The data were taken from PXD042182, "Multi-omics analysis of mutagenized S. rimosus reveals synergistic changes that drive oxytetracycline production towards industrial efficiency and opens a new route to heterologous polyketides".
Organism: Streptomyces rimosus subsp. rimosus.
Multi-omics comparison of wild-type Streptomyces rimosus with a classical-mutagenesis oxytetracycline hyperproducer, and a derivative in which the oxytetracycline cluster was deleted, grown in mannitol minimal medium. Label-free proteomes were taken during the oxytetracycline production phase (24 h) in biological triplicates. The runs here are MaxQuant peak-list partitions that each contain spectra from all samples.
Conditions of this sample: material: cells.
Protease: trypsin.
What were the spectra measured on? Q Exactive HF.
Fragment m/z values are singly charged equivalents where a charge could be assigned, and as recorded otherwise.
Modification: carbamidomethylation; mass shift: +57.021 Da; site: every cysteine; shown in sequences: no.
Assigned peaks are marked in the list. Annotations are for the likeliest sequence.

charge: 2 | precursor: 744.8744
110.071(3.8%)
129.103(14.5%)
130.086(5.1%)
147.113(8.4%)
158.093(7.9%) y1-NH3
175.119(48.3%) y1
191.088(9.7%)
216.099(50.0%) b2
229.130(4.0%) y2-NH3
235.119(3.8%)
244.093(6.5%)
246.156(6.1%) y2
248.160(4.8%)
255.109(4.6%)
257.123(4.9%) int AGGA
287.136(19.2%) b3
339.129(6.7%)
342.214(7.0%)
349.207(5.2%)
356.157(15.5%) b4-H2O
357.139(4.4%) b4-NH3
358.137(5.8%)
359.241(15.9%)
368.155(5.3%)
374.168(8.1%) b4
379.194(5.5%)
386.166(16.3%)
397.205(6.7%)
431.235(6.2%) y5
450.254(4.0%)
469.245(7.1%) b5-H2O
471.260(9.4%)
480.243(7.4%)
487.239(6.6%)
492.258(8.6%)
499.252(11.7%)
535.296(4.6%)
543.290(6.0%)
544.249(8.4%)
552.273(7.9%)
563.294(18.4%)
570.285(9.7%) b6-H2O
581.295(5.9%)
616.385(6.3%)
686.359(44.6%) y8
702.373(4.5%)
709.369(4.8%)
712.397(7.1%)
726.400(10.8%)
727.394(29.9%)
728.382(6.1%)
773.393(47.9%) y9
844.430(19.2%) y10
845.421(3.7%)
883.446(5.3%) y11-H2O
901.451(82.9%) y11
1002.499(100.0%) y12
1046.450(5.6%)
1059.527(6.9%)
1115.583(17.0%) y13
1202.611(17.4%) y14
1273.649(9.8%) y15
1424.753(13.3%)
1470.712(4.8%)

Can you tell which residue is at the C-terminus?
It is arginine (R).

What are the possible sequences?
TNASLTGASPSAGGAAR [confident]

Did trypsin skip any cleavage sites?
Zero missed sites.